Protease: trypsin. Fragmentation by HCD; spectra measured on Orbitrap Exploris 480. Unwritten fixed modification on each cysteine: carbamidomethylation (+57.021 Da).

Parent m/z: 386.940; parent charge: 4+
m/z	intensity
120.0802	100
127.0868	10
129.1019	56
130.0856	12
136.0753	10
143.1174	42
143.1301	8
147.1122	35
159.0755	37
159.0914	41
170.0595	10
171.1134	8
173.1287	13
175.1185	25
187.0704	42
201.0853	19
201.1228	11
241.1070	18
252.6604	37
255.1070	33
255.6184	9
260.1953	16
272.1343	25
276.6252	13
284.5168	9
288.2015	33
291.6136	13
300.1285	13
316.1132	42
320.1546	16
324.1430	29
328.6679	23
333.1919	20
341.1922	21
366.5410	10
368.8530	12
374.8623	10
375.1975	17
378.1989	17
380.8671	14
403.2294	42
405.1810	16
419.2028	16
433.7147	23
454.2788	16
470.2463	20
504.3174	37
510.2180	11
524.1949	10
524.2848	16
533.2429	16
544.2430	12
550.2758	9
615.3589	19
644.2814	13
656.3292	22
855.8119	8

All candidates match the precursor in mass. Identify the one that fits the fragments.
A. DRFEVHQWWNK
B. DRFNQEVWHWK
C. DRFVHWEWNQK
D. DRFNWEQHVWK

Option: B; peptide: DRFNQEVWHWK. Tally of matched b and y ions: 3 for A, 9 for B, 3 for C and 5 for D.

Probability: 99%
Fragment assignments: 147.1122 is y1+, 333.1919 is y2+, 470.2463 is y3+, 656.3292 is y4+, 328.6679 is y4++, 378.1989 is y5++, 272.1343 is b2+, 419.2028 is b3+, 533.2429 is b4+, 129.1019 is y1-H2O+, 130.0856 is y1-NH3+, 320.1546 is y4-NH3++, 433.7147 is y6-H2O++, 255.1070 is b2-NH3+, 644.2814 is b5-NH3+, 120.0802 is imm. F, 159.0914 is imm. W